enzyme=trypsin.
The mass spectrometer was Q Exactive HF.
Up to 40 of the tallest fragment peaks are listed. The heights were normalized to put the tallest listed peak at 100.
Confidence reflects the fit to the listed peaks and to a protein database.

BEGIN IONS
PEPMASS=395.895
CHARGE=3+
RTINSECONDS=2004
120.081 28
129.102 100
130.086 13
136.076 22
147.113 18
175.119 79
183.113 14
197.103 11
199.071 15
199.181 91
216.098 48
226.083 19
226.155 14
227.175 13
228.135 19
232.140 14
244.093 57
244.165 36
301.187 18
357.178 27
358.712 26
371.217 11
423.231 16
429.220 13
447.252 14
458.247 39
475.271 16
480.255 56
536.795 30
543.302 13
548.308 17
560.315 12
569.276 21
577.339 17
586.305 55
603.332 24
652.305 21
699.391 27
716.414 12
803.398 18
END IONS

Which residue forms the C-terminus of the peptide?
Residue: arginine (R).

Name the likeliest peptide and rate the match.
* IRAELQDKGR (99%)

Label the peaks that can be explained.
y1 175.119
y2 232.140
y6^2 358.712
y7^2 423.231
y4-NH3 458.247
y4 475.271
y9^2 536.795
y5-NH3 586.305
y5 603.332
y6-NH3 699.391
y6 716.414

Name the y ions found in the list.
y1, y2, y4, y5, y6, y7 and y9.

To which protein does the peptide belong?
Uncharacterized protein (ALT_6522, A0AAN4TC31, Aspergillus lentulus), residues 485 to 494 (other genes whose proteins hold it: 2).

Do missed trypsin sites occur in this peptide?
Yes, 2; the enzyme did not cut after R2 and K8.

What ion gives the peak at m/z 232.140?
The peak at m/z 232.140 is y2: the last 2 residues (GR), charge 1+.